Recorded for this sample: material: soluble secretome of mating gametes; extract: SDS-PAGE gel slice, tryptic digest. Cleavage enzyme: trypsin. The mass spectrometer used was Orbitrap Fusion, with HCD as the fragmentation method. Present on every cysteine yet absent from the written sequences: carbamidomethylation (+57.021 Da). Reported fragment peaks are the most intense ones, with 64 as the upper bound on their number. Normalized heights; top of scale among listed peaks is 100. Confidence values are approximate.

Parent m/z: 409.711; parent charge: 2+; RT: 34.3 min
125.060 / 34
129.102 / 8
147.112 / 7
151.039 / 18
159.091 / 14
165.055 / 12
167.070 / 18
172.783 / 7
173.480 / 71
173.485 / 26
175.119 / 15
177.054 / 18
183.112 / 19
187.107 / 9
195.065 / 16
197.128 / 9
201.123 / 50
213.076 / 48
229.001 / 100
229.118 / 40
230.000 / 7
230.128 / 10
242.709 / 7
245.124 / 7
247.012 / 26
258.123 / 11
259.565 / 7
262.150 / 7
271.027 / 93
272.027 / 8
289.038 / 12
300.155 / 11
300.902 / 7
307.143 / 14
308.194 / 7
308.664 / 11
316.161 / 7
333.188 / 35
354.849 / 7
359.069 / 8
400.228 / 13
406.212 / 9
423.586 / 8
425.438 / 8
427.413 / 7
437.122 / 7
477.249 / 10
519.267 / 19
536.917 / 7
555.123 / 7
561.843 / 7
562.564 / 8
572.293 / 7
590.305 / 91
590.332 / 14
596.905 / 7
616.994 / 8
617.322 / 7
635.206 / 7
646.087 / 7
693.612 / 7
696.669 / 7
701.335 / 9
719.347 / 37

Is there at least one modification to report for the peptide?
None to report.

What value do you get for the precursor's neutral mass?
Applying (m/z − 1.00728) × 2 yields 817.407 Da.

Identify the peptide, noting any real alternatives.
VEAWASR (confidence 0.99)

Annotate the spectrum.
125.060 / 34 ?
129.102 / 8 ?
147.112 / 7 ?
151.039 / 18 ?
159.091 / 14 imm. W
165.055 / 12 ?
167.070 / 18 ?
172.783 / 7 ?
173.480 / 71 ?
173.485 / 26 ?
175.119 / 15 y1
177.054 / 18 ?
183.112 / 19 ?
187.107 / 9 ?
195.065 / 16 ?
197.128 / 9 ?
201.123 / 50 a2
213.076 / 48 ?
229.001 / 100 ?
229.118 / 40 b2
230.000 / 7 ?
230.128 / 10 ?
242.709 / 7 ?
245.124 / 7 y2-NH3
247.012 / 26 ?
258.123 / 11 ?
259.565 / 7 ?
262.150 / 7 y2
271.027 / 93 ?
272.027 / 8 ?
289.038 / 12 ?
300.155 / 11 b3
300.902 / 7 ?
307.143 / 14 ?
308.194 / 7 ?
308.664 / 11 ?
316.161 / 7 y3-NH3
333.188 / 35 y3
354.849 / 7 ?
359.069 / 8 ?
400.228 / 13 ?
406.212 / 9 ?
423.586 / 8 ?
425.438 / 8 ?
427.413 / 7 ?
437.122 / 7 ?
477.249 / 10 ?
519.267 / 19 y4
536.917 / 7 ?
555.123 / 7 ?
561.843 / 7 ?
562.564 / 8 ?
572.293 / 7 y5-H2O
590.305 / 91 y5
590.332 / 14 ?
596.905 / 7 ?
616.994 / 8 ?
617.322 / 7 ?
635.206 / 7 ?
646.087 / 7 ?
693.612 / 7 ?
696.669 / 7 ?
701.335 / 9 y6-H2O
719.347 / 37 y6

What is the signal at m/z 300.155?
m/z 300.155 is due to b3, that is, the first 3 residues (VEA), charge 1+.